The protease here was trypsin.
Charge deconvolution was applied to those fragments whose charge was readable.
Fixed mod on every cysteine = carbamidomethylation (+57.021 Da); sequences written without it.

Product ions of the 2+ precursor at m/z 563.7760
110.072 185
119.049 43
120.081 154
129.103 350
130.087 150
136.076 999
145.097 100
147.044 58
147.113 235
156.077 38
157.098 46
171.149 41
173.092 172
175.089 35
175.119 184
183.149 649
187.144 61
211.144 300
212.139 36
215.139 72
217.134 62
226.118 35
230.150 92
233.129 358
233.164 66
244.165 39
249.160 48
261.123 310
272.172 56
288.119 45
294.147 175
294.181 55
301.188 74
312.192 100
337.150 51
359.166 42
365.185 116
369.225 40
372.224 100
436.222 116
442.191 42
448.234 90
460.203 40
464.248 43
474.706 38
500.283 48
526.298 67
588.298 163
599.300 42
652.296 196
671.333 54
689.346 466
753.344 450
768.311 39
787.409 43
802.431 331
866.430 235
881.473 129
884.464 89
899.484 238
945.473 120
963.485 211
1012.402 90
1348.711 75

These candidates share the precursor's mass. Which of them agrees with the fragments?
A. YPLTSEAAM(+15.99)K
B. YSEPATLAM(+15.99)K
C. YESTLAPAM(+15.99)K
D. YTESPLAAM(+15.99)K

A. Compare the matched b and y ions: 9 for A, 4 for B, 4 for C and 5 for D.

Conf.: 0.99
Peak identities: 147.11 -> y1, 294.15 -> y2, 365.19 -> y3, 436.22 -> y4, 652.30 -> y6, 753.34 -> y7, 866.43 -> y8, 963.49 -> y9, 261.12 -> b2, 129.10 -> y1-18, 130.09 -> y1-17, 230.15 -> y2-64, 301.19 -> y3-64, 372.22 -> y4-64, 588.30 -> y6-64, 689.35 -> y7-64, 802.43 -> y8-64, 899.48 -> y9-64, 945.47 -> y9-18, 233.13 -> a2, 288.12 -> int(SEA), 294.18 -> int(PLT-18), 312.19 -> int(PLT), 599.30 -> int(PLTSEA), 136.08 -> imm(Y)